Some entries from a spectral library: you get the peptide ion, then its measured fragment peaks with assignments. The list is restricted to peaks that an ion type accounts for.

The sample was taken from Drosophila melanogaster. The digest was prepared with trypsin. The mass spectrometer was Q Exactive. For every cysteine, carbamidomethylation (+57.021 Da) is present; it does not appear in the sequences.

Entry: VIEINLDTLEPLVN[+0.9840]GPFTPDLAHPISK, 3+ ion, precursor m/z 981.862
102.056 5 immonium E
183.150 14 internal-PL-CO
185.165 81 a(2)
197.129 5 internal-TL-H2O
211.145 19 internal-PL
213.160 71 b(2)
215.141 11 internal-TL
228.135 11 internal-IN
234.146 11 y(2)
243.134 14 internal-IE
310.214 9 internal-PLV
339.166 12 internal-EIN-H2O
342.202 60 b(3)
343.164 4 internal-NLD
344.182 4 internal-TLE
357.176 11 internal-EIN
425.241 21 internal-PLVN[+0.9840]
444.213 7 internal-NLDT
444.281 51 y(4)
456.245 6 internal-INLD
459.209 5 internal-DTLE
470.265 4 internal-IEIN
482.264 4 internal-PLVN[+0.9840]G
489.276 4 y(9)++
534.268 8 internal-PDLAH
552.307 7 b(5)-NH3
563.328 4 y(5)-H2O
569.332 11 b(5)
581.337 8 y(5)
652.373 8 y(6)
682.418 6 b(6)
765.469 12 y(7)
797.432 13 b(7)
881.475 8 b(8)-NH3
898.486 4 b(8)
977.544 89 y(9)
1078.598 14 y(10)
1131.584 4 y(21)++
1140.611 4 b(10)
1322.712 16 y(12)
1379.739 50 y(13)
1494.751 64 y(14)
1593.830 6 y(15)
1785.953 14 y(17)-H2O
1803.973 100 y(17)
Confidence: 0.99